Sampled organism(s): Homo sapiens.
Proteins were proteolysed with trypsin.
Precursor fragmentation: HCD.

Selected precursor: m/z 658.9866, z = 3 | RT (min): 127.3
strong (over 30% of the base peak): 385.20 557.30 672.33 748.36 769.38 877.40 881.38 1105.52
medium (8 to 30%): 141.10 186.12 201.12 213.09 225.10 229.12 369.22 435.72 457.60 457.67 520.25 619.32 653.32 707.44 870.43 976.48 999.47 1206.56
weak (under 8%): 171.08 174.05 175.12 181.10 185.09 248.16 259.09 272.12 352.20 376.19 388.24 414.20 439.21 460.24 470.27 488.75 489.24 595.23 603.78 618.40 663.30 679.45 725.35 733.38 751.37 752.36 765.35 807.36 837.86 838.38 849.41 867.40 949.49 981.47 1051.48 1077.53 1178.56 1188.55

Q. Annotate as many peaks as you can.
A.
| m/z | ion |
|---|---|
| 175.12 | y1 |
| 369.22 | y3 |
| 470.27 | y4 |
| 557.30 | y5 |
| 672.33 | y6 |
| 769.38 | y7 |
| 385.20 | y7²⁺ |
| 870.43 | y8 |
| 435.72 | y8²⁺ |
| 999.47 | y9 |
| 520.25 | b4 |
| 619.32 | b5 |
| 748.36 | b6 |
| 877.40 | b7 |
| 439.21 | b7²⁺ |
| 976.48 | b8 |
| 488.75 | b8²⁺ |
| 1105.52 | b9 |
| 1206.56 | b10 |
| 603.78 | b10²⁺ |
| 352.20 | y3-NH3 |
| 751.37 | y7-H2O |
| 752.36 | y7-NH3 |
| 376.19 | y7-H2O²⁺ |
| 981.47 | y9-H2O |
| 1188.55 | b10-H2O |
| 849.41 | a7 |
| 1178.56 | a10 |
| 653.32 | prec-NH3³⁺ |
| 185.09 | int. PN[Deamidated]-CO |
| 201.12 | int. EV-CO |
| 213.09 | int. PN[Deamidated] |
| 229.12 | int. EV |
| 259.09 | int. EE |

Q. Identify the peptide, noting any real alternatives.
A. RSFEVEEVETPN[Deamidated]STPPR
Estimated confidence: very high, 99%